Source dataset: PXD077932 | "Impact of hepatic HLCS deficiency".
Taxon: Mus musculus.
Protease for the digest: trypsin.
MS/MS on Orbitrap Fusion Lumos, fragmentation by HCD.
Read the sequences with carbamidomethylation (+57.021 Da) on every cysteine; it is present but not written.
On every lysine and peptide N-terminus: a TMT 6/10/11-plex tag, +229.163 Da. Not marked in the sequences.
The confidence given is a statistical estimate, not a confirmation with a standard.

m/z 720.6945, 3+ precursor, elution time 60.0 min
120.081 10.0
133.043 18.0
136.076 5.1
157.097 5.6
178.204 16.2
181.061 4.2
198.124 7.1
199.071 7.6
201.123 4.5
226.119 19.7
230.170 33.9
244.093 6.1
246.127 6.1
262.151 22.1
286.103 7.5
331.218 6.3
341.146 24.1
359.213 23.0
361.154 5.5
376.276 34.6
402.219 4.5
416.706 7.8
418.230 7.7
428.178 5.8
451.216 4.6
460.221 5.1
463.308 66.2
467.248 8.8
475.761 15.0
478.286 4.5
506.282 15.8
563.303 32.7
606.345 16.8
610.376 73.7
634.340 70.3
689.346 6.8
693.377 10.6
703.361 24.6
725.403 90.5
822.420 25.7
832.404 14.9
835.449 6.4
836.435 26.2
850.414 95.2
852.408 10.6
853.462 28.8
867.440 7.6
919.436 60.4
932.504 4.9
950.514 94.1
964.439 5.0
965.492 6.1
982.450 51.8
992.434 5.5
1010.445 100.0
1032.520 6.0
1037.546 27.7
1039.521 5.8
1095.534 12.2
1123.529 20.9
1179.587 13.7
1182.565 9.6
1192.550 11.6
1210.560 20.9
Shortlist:
  EFGASECISPQDFSK	confident
Modifications: only the fixed ones; Molecular formula: C89[13C]8H148N20[15N]2O31S; Monoisotopic mass: 2159.0611 Da; Precursor error: +0.3 ppm; Intensity explained: 84%; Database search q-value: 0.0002; Organism: Mus musculus; Order not fixed by the main ion series: S5-E6
Fragment annotation: 376.276 (y1), 463.308 (y2), 610.376 (y3), 725.403 (y4), 853.462 (y5), 950.514 (y6), 475.761 (y6^2+), 1037.546 (y7), 359.213 (b1), 506.282 (b2), 563.303 (b3), 634.340 (b4), 850.414 (b6), 1010.445 (b7), 1123.529 (b8), 1210.560 (b9), 835.449 (y5-H2O), 836.435 (y5-NH3), 418.230 (y5-H2O^2+), 932.504 (y6-H2O), 467.248 (y6-NH3^2+), 703.361 (b5-H2O), 832.404 (b6-H2O), 992.434 (b7-H2O), 1192.550 (b9-H2O), 331.218 (a1), 478.286 (a2), 606.345 (a4), 822.420 (a6), 982.450 (a7), 1095.534 (a8), 1182.565 (a9), 198.124 (int(PQ-CO)), 201.123 (int(IS)), 226.119 (int(PQ)), 244.093 (int(QD)), 341.146 (int(PQD)), 361.154 (int(CIS)), 428.178 (int(SPQD)), 120.081 (Imm-F), 133.043 (Imm-C(cam)), 230.170 (intact tag)